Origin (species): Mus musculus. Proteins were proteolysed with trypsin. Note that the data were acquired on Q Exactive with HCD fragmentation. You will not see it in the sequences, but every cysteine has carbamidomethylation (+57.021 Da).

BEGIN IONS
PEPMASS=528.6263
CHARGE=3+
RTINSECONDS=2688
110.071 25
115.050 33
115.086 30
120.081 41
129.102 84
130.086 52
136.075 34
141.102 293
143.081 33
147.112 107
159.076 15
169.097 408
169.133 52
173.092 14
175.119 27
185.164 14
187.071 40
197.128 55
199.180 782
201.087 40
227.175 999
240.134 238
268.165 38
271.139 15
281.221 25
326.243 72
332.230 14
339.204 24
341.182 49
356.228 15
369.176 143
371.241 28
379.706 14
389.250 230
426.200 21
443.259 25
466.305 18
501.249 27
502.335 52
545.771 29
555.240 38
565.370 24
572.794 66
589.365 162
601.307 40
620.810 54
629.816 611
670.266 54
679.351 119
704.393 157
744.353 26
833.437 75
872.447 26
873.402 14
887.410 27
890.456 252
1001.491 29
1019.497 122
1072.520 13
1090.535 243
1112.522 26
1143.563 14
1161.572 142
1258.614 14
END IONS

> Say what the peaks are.
m/z 115.086: int AA-CO
m/z 129.102: y1-H2O
m/z 130.086: y1-NH3
m/z 141.102: int PA-CO
m/z 143.081: int AA
m/z 147.112: y1
m/z 159.076: int EG-CO
m/z 169.097: int PA
m/z 169.133: int VP-CO
m/z 173.092: int AE-CO
m/z 187.071: int EG
m/z 197.128: int VP
m/z 199.180: a2
m/z 201.087: int AE
m/z 227.175: b2
m/z 240.134: int PAA
m/z 268.165: int VPA
m/z 326.243: b3
m/z 339.204: int VPAA
m/z 356.228: int LK[GG]
m/z 369.176: int PAAE
m/z 371.241: y2-H2O
m/z 389.250: y2
m/z 426.200: int PAAEG
m/z 443.259: int SLK[GG]
m/z 501.249: y8-H2O²⁺
m/z 502.335: y3
m/z 545.771: y9²⁺
m/z 555.240: int PAAEGE
m/z 565.370: b6
m/z 589.365: y4
m/z 620.810: y11-H2O²⁺
m/z 629.816: y11²⁺
m/z 679.351: y12²⁺
m/z 704.393: y5
m/z 833.437: y6
m/z 872.447: y7-H2O
m/z 890.456: y7
m/z 1001.491: y8-H2O
m/z 1019.497: y8
m/z 1072.520: y9-H2O
m/z 1090.535: y9
m/z 1143.563: y10-H2O
m/z 1161.572: y10
m/z 1258.614: y11

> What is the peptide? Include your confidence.
LLVPAAEGEDSLK[GG]K
Assignment confidence: 0.99

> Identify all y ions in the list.
y1, y2, y3, y4, y5, y6, y7, y8, y9, y10, y11 and y12.

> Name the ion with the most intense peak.
Ion b2 is the peak at m/z 227.175: the first 2 residues (LL), charge 1+.